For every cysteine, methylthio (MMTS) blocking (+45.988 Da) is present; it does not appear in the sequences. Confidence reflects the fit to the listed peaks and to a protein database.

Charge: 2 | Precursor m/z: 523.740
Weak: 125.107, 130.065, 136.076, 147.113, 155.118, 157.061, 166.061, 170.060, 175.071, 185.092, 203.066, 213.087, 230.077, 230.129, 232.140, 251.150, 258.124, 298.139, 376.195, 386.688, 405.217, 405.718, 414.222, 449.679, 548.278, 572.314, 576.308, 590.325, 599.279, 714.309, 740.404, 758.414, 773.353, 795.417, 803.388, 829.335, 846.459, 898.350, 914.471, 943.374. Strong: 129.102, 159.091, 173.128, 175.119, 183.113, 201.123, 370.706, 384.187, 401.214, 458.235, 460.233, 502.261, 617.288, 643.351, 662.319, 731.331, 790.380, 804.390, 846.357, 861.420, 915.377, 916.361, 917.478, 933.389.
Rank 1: LSDNDTPER (prob. 0.99)
Formula: C41H67N13O19 | Theoretical neutral mass: 1045.4676 Da | Explained intensity: 59% | Bond coverage: 7 of 8 | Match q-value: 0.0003 | From protein: Protein phosphatase (AXG93_1154s1080, A0A176WS36) | Protein positions: 339-347 | Measured neutral mass: 1045.465 Da | Stretches of unproven order: P7-E8
Assigned peaks:
a_2 173.128
int. SD-CO 175.071
y_1 175.119
b_2-H2O 183.113
b_2 201.123
int. SD 203.066
int. DN 230.077
b_3-H2O 298.139
y_3-NH3 384.187
y_3 401.214
y_4 502.261
y_5-H2O 599.279
y_5 617.288
y_6-NH3 714.309
y_6 731.331
y_7-NH3 829.335
y_7 846.357
y_8-H2O 915.377
y_8-NH3 916.361
y_8 933.389

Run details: Sample from Marchantia polymorpha. Proteolytic enzyme: trypsin. Acquisition details: instrument Orbitrap Exploris 480, fragmentation HCD.